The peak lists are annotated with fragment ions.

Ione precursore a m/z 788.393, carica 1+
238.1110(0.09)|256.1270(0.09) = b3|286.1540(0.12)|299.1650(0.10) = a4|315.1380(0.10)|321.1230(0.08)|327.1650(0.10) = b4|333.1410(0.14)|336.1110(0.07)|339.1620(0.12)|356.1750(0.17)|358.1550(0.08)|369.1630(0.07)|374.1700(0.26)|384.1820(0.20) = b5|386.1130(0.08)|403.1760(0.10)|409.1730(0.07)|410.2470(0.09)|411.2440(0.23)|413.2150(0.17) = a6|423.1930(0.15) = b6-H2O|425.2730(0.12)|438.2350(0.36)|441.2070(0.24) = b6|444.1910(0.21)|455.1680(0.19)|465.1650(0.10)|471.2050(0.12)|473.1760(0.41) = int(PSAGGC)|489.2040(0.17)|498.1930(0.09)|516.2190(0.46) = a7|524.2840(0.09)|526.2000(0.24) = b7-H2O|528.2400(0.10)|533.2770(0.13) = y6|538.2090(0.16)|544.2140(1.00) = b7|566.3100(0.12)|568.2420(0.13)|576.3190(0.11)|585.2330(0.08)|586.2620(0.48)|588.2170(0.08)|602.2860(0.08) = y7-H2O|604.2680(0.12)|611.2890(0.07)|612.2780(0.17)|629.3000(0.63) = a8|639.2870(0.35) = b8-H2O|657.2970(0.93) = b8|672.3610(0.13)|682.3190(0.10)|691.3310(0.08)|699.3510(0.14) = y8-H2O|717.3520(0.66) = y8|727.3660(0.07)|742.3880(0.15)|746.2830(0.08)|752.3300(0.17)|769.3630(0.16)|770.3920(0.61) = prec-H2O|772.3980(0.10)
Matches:
* APSAGGCLL: 99%
Modified residues: none
Theoretical neutral mass: 787.3898 Da
Share of listed intensity explained: 53%
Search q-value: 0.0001
Organism: Homo sapiens
Observed mass: 787.386 Da

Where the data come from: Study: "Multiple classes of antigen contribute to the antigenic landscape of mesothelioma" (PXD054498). Sample species: Homo sapiens. Sample conditions: material: pleural effusion cells; clinical group: epithelioid malignant pleural mesothelioma; extract: HLA class I peptides (W6/32 immunoprecipitation). Undigested sample; no protease applied. Measured on Bruker Daltonics timsTOF series.